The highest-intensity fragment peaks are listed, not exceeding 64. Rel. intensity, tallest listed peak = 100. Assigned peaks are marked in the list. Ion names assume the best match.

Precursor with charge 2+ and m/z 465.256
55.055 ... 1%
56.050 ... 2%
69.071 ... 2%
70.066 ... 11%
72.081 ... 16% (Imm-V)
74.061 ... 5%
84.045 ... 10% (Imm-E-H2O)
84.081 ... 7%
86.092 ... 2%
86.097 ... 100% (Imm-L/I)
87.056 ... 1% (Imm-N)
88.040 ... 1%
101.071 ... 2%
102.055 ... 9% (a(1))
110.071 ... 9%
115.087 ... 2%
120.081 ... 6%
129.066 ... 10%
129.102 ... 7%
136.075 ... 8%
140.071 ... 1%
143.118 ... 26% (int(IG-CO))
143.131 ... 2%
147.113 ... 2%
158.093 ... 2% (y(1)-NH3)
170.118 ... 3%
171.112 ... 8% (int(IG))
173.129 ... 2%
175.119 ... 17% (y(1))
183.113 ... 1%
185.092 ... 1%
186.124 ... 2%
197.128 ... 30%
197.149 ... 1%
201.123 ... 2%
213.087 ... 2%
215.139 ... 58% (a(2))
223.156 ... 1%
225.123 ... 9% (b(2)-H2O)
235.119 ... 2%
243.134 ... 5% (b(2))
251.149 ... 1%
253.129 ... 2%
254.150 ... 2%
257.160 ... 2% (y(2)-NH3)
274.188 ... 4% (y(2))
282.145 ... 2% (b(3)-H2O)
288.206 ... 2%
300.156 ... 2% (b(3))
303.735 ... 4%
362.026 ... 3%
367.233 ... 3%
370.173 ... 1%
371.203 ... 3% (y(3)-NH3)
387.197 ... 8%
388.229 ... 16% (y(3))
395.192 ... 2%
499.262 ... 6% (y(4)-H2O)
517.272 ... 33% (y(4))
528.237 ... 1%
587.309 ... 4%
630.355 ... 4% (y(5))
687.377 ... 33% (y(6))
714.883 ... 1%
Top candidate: EIGLENVR
Conf.: almost certain
Chemical formula: C39H68N12O14
Monoisotopic mass: 928.4978 Da
Explained intensity: 69%
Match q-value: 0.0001
From protein: Peptidase T (pepT, A0ABN9YQ02)
Neutral mass: 928.497 Da
Stretches of unproven order: E1-I2

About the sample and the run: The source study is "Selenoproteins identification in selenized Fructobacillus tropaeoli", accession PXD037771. In terms of species, the sample is from Fructobacillus tropaeoli. Experimental condition: strain: CRL 2034; material: cell-free extract; medium: MRSf; time: 24 h growth; extract: size-exclusion chromatography selenium peak fraction, trypsin digest. The digesting enzyme was trypsin. For these measurements the instrument was Q Exactive HF and fragmentation was done by HCD.